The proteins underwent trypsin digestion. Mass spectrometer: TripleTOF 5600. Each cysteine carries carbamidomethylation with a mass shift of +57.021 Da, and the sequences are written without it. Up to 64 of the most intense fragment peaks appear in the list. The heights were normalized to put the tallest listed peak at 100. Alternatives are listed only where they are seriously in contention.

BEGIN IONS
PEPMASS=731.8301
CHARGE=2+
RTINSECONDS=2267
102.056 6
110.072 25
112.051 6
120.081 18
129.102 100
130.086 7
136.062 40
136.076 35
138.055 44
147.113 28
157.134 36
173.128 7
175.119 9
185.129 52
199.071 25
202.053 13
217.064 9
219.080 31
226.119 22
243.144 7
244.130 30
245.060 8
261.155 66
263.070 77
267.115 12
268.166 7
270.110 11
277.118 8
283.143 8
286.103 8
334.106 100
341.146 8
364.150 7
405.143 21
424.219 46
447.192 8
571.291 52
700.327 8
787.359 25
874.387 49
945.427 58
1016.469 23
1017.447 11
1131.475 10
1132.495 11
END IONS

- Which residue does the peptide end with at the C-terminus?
  K = lysine.

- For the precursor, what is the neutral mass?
  1461.646 Da, which is the difference m/z − 1.00728 multiplied by 2.

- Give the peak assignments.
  {"129.102": "y1-H2O+", "334.106": "int. AM[Oxidation]D", "263.070": "int. M[Oxidation]D", "261.155": "y2+", "945.427": "y8+", "571.291": "y4+", "185.129": "b2+", "874.387": "y7+", "424.219": "y3+", "157.134": "a2+", "136.076": "imm Y", "219.080": "int. AM[Oxidation]", "244.130": "y2-NH3+", "147.113": "y1+", "787.359": "y6+", "1016.469": "y9+", "405.143": "int. AM[Oxidation]DA", "120.081": "imm F", "1131.475": "y10+", "700.327": "y5+", "447.192": "b4+", "277.118": "int. EF", "364.150": "int. SEF", "243.144": "y2-H2O+", "268.166": "b3-CH4SO+", "130.086": "y1-NH3+", "102.056": "imm E"}

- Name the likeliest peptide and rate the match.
  LAM[Oxidation]DAASSEFYNK (prob. 0.99)

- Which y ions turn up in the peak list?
  y1, y2, y3, y4, y5, y6, y7, y8, y9 and y10.

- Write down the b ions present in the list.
  b2 and b4.

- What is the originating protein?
  Enolase (eno, P37869), residues 239 to 251.

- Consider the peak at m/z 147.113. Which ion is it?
  Ion: y1+. m/z: 147.113. Corresponds to the last residue (K), charge 1+.